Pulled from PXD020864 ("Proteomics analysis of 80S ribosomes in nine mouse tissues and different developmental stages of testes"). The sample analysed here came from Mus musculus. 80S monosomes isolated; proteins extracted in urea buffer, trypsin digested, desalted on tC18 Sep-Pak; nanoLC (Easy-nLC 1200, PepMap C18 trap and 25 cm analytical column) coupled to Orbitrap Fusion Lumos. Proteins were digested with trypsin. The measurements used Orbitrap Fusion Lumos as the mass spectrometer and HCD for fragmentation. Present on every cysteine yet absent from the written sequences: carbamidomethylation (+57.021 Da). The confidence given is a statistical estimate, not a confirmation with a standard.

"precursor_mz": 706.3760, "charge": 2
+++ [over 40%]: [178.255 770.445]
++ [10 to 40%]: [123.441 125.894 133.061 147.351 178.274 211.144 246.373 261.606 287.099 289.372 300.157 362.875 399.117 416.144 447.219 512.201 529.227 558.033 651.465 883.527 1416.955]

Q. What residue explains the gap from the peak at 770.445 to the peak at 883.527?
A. Gap 113.082: leucine or isoleucine (L/I), residue mass 113.084.

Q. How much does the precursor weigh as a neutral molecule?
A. 1410.737 Da. Working: subtract the proton mass 1.00728 from the m/z, then multiply by 2.

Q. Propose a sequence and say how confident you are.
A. DNGELLPILKGEN
Probability: 0.99

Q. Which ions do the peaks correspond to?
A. 133.061 is y1, 211.144 is LP internal, 287.099 is b3, 300.157 is GEL internal, 399.117 is b4-NH3, 416.144 is b4, 447.219 is y4, 512.201 is b5-NH3, 529.227 is b5, 770.445 is y7, 883.527 is y8

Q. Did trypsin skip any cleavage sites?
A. The missed-cleavage count is 1, with no cut after K10.